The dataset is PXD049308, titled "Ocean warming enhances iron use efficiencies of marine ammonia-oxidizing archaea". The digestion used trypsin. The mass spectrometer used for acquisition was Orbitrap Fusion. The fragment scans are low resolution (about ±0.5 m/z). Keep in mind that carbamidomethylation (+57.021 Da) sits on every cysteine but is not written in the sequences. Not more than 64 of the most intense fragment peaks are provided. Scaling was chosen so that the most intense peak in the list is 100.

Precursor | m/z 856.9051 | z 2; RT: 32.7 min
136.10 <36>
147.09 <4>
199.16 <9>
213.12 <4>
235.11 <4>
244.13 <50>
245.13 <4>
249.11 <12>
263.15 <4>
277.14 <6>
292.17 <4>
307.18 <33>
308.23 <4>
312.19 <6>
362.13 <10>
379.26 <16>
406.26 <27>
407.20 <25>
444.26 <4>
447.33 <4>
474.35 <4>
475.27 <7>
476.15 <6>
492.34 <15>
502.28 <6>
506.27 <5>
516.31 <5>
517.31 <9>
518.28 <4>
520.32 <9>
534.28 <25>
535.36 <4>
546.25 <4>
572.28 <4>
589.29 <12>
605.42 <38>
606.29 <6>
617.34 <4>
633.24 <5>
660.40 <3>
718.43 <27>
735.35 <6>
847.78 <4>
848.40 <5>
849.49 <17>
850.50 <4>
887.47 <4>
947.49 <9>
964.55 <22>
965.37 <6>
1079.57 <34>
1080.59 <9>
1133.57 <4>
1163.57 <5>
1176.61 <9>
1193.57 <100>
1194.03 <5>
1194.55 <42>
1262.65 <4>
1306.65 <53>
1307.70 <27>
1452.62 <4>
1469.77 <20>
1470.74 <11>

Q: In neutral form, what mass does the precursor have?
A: With 1.00728 as the proton mass, (m/z − 1.00728) × 2 = 1711.796 Da.

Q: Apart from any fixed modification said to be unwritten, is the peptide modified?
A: Modifications to report: none.

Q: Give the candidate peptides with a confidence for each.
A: SGVYLNDDMLAQVCK - 99%

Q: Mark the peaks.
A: {"136.10": "Imm-Y", "147.09": "y1", "244.13": "b3", "307.18": "y2", "379.26": "a4", "406.26": "y3", "407.20": "b4", "492.34": "a5", "502.28": "b5-H2O", "516.31": "y4-H2O", "517.31": "y4-NH3", "518.28": "y4-NH3 13C", "520.32": "b5", "534.28": "y4", "535.36": "y4 13C", "605.42": "y5", "617.34": "b6-NH3", "718.43": "y6", "735.35": "y12^2", "849.49": "y7", "850.50": "y7 13C", "947.49": "y8-NH3", "964.55": "y8", "965.37": "y8 13C", "1079.57": "y9", "1080.59": "y9 13C", "1176.61": "y10-NH3", "1193.57": "y10", "1306.65": "y11", "1452.62": "y12-NH3", "1469.77": "y12", "1470.74": "y12 13C"}

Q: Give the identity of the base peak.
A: m/z 1193.57 = y10; the last 10 residues (NDDMLAQVCK), charge 1+.

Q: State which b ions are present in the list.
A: b3, b4 and b5.